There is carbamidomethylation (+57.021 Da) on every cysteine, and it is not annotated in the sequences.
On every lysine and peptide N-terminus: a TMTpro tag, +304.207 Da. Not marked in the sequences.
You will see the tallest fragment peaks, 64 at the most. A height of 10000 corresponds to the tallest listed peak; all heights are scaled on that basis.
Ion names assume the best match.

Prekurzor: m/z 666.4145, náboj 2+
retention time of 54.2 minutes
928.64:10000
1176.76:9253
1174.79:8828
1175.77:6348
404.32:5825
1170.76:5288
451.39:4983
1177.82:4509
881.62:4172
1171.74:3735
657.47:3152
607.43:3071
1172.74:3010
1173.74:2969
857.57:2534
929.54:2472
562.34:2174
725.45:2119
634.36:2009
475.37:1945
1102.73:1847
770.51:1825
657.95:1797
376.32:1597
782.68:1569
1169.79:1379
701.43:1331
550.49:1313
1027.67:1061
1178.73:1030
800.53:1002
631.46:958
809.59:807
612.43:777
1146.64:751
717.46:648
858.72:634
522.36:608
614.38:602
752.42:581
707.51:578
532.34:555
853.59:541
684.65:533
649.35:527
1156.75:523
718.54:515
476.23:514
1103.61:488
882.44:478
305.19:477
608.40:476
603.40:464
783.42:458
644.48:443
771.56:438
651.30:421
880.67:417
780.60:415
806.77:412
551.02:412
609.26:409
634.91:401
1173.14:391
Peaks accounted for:
376.32 → a1
404.32 → b1
451.39 → y1
475.37 → b2
476.23 → b2 13C
532.34 → y2-H2O
550.49 → y2
562.34 → b3
607.43 → y3
608.40 → y3 13C
657.47 → p-H2O++
707.51 → b4-H2O
725.45 → b4
770.51 → y4
771.56 → y4 13C
853.59 → a6
857.57 → y5
858.72 → y5 13C
881.62 → b6
882.44 → b6 13C
928.64 → y6
929.54 → y6 13C
Proposed sequence: VASYGVK
Confidence in the match: firm, 99%
Elemental formula: C49[13C]14H104N10[15N]4O16
Precursor error: +2.9 ppm
Cleavages seen: 6 of 6
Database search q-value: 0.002
Measured neutral mass: 1330.814 Da
Order not fixed by the main ion series: none

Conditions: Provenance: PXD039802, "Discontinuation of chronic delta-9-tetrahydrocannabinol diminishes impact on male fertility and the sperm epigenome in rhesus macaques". The sample was obtained from Macaca mulatta. The sample: run type: fraction series; material: seminal fluid; mixed conditions: pre-THC, moderate THC, heavy THC and post-discontinuation samples plus pooled reference. Protein cleavage by trypsin. The experiment used Orbitrap Fusion as its mass spectrometer. Fragment masses are of low resolution, good to about 0.5 m/z.